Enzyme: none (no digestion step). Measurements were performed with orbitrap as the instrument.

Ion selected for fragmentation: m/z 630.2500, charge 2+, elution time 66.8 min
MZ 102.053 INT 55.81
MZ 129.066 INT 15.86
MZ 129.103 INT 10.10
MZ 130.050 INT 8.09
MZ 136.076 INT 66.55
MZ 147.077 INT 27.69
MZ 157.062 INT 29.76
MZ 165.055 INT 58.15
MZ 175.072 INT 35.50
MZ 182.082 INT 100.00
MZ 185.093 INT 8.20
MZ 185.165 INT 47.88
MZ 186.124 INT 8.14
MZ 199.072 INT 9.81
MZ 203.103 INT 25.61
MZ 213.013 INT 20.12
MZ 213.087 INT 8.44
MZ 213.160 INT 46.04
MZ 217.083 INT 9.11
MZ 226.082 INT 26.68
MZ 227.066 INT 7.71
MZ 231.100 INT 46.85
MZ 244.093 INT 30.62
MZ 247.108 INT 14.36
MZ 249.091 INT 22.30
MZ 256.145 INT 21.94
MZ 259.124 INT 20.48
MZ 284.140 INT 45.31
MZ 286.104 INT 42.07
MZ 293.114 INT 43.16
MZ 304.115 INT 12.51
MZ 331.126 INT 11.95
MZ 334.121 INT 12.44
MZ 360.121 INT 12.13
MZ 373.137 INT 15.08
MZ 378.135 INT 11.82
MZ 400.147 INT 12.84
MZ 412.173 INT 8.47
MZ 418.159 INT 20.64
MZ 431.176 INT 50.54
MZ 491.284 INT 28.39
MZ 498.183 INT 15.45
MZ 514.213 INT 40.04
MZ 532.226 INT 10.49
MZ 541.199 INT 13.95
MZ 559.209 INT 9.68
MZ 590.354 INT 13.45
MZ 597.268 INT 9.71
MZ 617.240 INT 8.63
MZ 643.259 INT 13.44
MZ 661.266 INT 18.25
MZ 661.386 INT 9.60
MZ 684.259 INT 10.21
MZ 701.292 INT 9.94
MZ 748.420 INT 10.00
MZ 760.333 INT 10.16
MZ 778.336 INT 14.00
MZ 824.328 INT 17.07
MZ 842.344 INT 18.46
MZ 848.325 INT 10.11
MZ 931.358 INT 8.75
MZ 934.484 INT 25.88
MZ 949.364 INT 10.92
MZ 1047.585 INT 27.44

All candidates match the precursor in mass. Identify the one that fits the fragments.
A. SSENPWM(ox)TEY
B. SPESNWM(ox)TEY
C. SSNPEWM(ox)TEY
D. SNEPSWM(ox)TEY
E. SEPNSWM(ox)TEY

SSENPWM(ox)TEY (A). Matched b and y ions per candidate: 9 for A, 7 for B, 7 for C, 7 for D and 7 for E.

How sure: 0.99
Fragment assignments:
182.082,y1
412.173,y3
559.209,y4
842.344,y6
175.072,b2
304.115,b3
418.159,b4
701.292,b6
848.325,b7
293.114,y2-18
541.199,y4-18
824.328,y6-18
157.062,b2-18
286.104,b3-18
400.147,b4-18
498.183,b5-17
684.259,b6-17
931.358,b8-18
147.077,a2
331.126,SEN internal
360.121,M(ox)TE-18 internal
378.135,M(ox)TE internal
431.176,PWM(ox) internal
532.226,PWM(ox)T internal
661.266,PWM(ox)TE internal
136.076,immonium Y